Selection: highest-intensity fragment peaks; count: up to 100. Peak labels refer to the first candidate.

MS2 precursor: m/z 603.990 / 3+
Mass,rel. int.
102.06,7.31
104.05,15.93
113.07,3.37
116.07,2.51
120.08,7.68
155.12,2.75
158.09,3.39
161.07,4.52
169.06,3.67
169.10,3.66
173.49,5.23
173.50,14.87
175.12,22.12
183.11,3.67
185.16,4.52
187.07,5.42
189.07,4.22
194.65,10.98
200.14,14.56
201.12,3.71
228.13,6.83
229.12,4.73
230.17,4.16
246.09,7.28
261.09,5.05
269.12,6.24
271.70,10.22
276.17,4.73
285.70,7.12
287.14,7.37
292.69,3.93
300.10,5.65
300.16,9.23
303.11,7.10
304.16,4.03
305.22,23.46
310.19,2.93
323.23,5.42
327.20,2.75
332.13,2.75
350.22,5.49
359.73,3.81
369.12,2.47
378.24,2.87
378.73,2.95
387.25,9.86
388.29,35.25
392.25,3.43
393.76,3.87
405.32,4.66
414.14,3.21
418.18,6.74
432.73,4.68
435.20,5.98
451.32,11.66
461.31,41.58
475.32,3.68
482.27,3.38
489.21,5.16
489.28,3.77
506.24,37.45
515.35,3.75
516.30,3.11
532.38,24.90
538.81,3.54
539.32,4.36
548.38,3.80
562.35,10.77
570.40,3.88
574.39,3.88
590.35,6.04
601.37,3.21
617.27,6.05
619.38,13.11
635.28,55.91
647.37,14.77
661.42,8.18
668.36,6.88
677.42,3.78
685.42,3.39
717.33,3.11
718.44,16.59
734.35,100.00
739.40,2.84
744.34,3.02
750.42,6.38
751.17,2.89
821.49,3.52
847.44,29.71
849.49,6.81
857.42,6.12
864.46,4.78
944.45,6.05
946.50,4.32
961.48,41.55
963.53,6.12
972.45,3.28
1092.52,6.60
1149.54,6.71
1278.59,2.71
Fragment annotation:
175.12,y1
304.16,y2
435.20,y3
506.24,y4
635.28,y5
734.35,y6
847.44,y7
961.48,y8
1092.52,y9
1149.54,y10
1278.59,y11
532.38,b2
661.42,b3
718.44,b4
359.73,b4++
849.49,b5
963.53,b6
482.27,b6++
538.81,b7++
158.09,y1-NH3
287.14,y2-NH3
418.18,y3-NH3
489.21,y4-NH3
617.27,y5-H2O
717.33,y6-NH3
944.45,y8-NH3
515.35,b2-NH3
946.50,b6-NH3
821.49,a5
161.07,int. GM-CO
169.06,int. EG-H2O
187.07,int. EG
189.07,int. GM
200.14,int. NI-CO
201.12,int. VE-CO
228.13,int. NI
229.12,int. VE
246.09,int. MN
261.09,int. ME
300.16,int. VEA
303.11,int. GMN
327.20,int. NIV
332.13,int. EAM
562.35,int. K[+304.2071]E
601.37,int. K[+304.2071]EG-H2O
619.38,int. K[+304.2071]EG
750.42,int. K[+304.2071]EGM
102.06,E immonium
104.05,M immonium
305.22,tag ion
539.32,b7++ iso1
ID: VK[+304.2071]EGMNIVEAMER
Probability: 99%
Calculated monoisotopic mass: 1808.9449 Da; Backbone bonds with an ion: 11 of 12; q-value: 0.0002; From protein: Peptidyl-prolyl cis-trans isomerase A (Ppia, P17742); Position in protein: 132-144; Organism: Mus musculus; Residues the ladder does not order: V1-K2

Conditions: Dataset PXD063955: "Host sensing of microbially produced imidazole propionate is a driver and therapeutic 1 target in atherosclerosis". The sample analysed here came from Mus musculus. Protease for the digest: trypsin. Data were collected with HCD fragmentation on Orbitrap Fusion.